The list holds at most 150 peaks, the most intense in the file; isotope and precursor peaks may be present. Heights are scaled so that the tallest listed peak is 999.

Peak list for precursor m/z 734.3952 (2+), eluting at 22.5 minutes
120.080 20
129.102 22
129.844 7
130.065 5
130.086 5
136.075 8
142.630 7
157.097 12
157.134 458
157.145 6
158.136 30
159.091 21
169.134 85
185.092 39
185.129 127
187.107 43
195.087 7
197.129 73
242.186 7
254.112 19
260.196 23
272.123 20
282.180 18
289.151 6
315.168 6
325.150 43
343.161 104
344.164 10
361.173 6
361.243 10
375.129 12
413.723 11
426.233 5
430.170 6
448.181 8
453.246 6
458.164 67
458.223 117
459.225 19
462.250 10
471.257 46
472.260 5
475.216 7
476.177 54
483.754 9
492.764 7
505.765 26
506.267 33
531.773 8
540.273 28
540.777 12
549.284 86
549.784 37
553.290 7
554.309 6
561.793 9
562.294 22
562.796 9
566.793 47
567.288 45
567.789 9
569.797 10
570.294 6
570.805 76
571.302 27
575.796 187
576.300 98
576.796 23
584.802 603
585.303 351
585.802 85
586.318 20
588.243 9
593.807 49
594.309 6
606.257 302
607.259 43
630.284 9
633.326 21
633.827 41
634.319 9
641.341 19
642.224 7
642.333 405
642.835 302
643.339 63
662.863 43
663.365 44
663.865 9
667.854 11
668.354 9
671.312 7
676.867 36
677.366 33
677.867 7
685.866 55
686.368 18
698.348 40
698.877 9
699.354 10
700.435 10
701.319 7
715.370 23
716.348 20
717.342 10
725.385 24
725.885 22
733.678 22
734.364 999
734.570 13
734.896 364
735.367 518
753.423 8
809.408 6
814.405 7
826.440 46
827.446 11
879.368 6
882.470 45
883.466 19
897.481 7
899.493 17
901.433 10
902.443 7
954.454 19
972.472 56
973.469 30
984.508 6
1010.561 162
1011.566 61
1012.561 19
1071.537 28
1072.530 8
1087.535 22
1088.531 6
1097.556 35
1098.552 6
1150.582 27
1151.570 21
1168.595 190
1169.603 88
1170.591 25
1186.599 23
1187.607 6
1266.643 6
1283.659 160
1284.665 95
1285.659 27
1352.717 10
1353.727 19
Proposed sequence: AIPVSREEKPSSAP [very high, 99%]
Mods: none | Calculated mass: 1466.7729 Da | Error: +2.0 ppm | Share of listed intensity explained: 51% | Cleavages seen: 10 of 13 | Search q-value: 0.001 | Stretches of unproven order: S5-E7
Peak identities: y11-H2O++ at 584.802, a2 at 157.134, y12++ at 642.333, y11-H2O++ M+1 at 585.303, y12++ M+1 at 642.835, y11-H2O at 1168.595, b9 at 1010.561, y12 at 1283.659, b2 at 185.129, y5 at 458.223, y4-H2O at 343.161, y12 M+1 at 1284.665, y11-H2O M+1 at 1169.603, int(PV-CO) at 169.134, y11-H2O++ M+2 at 585.802, int(PV) at 197.129, y12++ M+2 at 643.339, b9 M+1 at 1011.566, y11++ at 593.807, b8 at 882.470, y2 at 187.107, y12-NH3++ at 633.827, int(PVSREE) at 698.348, int(PS) at 185.092, b13++ at 676.867, b13++ M+1 at 677.366, a2 M+1 at 158.136, y12 M+2 at 1285.659, precursor-H2O++ at 725.385, y11 at 1186.599, y7 at 715.370, y10 at 1087.535, precursor-H2O++ M+1 at 725.885, y12-H2O++ at 633.326, int(PSS) at 272.123, y6 at 586.318, b8 M+1 at 883.466, int(PSS-H2O) at 254.112, y5 M+1 at 459.225, b12++ at 641.341, b3 at 282.180, int(PS-CO) at 157.097, b13-H2O++ at 667.854, b13 at 1352.717, int(PVSREE) M+1 at 699.354, y4-H2O M+1 at 344.164, y13++ at 698.877, b13-H2O++ M+1 at 668.354, b7 at 753.423, b13++ M+2 at 677.867, b10++ at 554.309, y12-NH3 at 1266.643, y11 M+1 at 1187.607, y11++ M+1 at 594.309, y10 M+1 at 1088.531, y4 at 361.173

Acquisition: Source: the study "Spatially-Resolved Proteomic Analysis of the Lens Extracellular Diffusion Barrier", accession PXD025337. Species: Bos taurus. The sample: material: lens cortex (laser capture microdissected). The proteins underwent trypsin digestion. Instrument: Q Exactive Plus; fragmentation: HCD.